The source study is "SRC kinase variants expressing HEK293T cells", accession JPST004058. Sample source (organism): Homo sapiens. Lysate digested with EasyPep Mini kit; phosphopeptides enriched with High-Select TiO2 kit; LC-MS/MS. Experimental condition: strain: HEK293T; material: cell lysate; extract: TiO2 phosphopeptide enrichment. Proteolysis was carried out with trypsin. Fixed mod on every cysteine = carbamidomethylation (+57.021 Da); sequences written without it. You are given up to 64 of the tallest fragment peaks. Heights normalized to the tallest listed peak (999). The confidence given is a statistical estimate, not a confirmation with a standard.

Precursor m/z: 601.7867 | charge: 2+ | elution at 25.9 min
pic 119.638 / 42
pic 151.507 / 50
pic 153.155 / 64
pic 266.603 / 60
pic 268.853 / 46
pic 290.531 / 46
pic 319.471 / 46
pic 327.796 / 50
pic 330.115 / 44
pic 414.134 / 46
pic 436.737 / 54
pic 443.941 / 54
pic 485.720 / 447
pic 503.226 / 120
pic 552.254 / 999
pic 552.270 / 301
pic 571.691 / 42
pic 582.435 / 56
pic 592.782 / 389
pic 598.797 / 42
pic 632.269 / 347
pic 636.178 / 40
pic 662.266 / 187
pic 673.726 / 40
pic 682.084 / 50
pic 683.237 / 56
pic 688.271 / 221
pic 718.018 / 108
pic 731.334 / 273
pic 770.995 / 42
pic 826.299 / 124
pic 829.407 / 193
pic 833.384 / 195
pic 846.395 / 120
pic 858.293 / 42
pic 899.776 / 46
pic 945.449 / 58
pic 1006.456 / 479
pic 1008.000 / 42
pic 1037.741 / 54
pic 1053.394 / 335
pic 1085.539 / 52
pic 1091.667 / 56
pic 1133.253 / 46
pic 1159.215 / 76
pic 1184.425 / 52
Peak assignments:
y9++	552.25
y8	1006.46
prec-H2O++	592.78
y4	632.27
y5	731.33
y3	503.23
Interpretation: VPSSTVEY[+79.9663]LK (prob. 0.99)
Formula: C51H84N11O20P
Theoretical neutral mass: 1201.5632 Da
Mass error: -3.6 ppm
Explained intensity: 41%
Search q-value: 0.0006
Protein's organism: Homo sapiens
Neutral mass: 1201.559 Da
Order taken from the database: S3-T5, Y8-K10